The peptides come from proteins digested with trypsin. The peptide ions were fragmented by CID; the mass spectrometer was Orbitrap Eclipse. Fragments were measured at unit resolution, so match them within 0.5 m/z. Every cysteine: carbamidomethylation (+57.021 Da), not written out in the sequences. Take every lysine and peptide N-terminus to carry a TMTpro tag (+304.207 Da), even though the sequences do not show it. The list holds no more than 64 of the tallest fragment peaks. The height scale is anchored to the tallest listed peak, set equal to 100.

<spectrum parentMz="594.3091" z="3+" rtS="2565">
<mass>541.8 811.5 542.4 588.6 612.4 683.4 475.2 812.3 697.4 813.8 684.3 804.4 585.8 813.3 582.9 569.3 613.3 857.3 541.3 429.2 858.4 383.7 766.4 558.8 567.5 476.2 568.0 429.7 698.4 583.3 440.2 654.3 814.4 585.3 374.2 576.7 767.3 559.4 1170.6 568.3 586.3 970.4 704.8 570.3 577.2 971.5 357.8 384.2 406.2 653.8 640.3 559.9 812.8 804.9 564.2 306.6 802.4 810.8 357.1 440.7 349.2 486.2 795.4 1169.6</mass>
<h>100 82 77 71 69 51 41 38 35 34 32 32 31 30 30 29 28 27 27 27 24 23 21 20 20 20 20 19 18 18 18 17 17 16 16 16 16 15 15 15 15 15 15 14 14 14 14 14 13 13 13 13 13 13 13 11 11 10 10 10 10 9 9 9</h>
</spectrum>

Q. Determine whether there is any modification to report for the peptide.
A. No, there is none to report.

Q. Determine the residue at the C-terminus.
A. Arginine, symbol R.

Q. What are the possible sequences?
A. TYQCLQAHTAQR
Estimated confidence: firm

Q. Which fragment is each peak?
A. y3 = 374.2; b1 or y7^2 = 406.2; y4 = 475.2; b2 = 569.3; b2 isotope = 570.3; b7^2 = 585.8; p-18^3 = 588.6; y5 = 612.4; y5 isotope = 613.3; b8^2 = 654.3; y6 = 683.4; b3 = 697.4; b3 isotope = 698.4; b11^2 = 804.4; y7 = 811.5; y7 isotope = 812.3; b4 = 857.3; b5 = 970.4; b7 = 1169.6

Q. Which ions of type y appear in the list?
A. y3, y4, y5, y6 and y7.